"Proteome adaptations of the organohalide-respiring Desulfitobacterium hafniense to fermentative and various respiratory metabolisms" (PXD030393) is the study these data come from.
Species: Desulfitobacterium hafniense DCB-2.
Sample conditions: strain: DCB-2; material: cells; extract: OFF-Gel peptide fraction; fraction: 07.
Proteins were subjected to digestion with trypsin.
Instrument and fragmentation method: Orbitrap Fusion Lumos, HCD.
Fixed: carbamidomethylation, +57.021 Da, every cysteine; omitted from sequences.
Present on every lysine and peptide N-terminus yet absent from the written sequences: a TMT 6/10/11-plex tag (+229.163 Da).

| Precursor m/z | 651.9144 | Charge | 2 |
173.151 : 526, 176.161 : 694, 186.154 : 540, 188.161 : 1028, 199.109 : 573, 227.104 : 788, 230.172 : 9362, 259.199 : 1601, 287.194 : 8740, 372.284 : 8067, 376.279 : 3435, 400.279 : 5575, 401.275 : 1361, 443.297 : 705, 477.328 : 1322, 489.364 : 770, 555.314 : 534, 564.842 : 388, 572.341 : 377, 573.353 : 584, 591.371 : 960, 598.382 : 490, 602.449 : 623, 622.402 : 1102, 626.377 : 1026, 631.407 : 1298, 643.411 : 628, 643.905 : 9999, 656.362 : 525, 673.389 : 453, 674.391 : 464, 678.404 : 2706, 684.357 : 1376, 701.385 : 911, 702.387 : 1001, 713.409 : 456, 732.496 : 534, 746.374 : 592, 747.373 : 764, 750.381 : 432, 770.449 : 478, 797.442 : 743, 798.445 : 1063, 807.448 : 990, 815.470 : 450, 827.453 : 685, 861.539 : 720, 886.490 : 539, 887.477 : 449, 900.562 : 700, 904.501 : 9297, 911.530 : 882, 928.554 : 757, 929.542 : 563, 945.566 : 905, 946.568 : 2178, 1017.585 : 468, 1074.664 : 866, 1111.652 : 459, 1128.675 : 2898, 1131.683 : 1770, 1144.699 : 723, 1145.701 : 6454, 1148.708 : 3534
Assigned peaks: 376.28 y(1), 489.36 y(2), 602.45 y(3), 287.19 b(1), 443.30 b(2), 572.34 b(3), 701.39 b(4), 555.31 b(3)-NH3, 684.36 b(4)-NH3, 797.44 b(5)-NH3, 259.20 a(1), 673.39 a(4), 230.17 tag ion
Proposed sequence: GREEILK
Probability: 90%
Next best: GREELIK, 10%
Mods: only the fixed ones | Elemental formula: C52[13C]8H105N13[15N]2O16 | Intensity explained: 26% | Cleavages seen: 6 of 6 | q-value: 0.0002 | Observed mass: 1301.814 Da | Order taken from the database: none